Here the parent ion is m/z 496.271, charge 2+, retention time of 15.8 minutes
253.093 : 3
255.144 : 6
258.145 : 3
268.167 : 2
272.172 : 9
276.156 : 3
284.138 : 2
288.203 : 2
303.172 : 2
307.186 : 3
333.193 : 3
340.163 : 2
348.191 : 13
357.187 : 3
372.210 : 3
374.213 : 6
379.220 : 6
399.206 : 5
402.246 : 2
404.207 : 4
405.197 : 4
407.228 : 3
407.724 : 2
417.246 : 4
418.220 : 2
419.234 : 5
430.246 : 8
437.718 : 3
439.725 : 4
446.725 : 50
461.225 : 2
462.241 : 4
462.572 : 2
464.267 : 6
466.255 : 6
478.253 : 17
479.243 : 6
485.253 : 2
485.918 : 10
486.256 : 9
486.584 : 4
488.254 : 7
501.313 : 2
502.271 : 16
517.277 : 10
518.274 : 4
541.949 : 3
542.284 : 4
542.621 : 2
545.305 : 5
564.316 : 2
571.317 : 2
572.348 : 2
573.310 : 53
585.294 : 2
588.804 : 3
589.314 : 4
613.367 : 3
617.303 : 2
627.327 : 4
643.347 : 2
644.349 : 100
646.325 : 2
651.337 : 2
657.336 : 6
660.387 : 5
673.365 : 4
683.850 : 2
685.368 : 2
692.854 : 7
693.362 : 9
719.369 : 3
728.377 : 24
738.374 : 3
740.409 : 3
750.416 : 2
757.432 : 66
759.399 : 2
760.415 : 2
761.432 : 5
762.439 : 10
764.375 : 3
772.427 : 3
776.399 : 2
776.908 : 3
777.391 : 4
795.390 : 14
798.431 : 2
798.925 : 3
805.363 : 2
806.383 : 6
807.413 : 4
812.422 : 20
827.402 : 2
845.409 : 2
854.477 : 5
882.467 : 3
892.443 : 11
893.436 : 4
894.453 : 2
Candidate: SFLAAQQAR
Assignment confidence: confident, 98%
Molecular formula: C43H70N14O13 | Calculated monoisotopic mass: 990.5247 Da | Bond coverage: 5 of 8 | Protein match: Geranylgeranyl diphosphate synthase (crtE, Q1D3G3) | Residues: 8-16 | Peptide ends: one end was not made by the enzyme
Annotated peaks: 644.349 y6, 757.432 y7, 573.310 y5, 728.377 b7-H2O, 502.271 y4, 348.191 b3, 374.213 y3, 379.220 y7++, 419.234 b4, 627.327 y6-NH3, 740.409 y7-NH3, 357.187 y3-NH3, 485.253 y4-NH3

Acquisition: This one is from Myxococcus xanthus DK 1622. Conditions of this sample: strain: DK1622 background; material: cells. Proteolysis: trypsin. The fragmentation method was HCD, and the measurements were made on Orbitrap Exploris 480.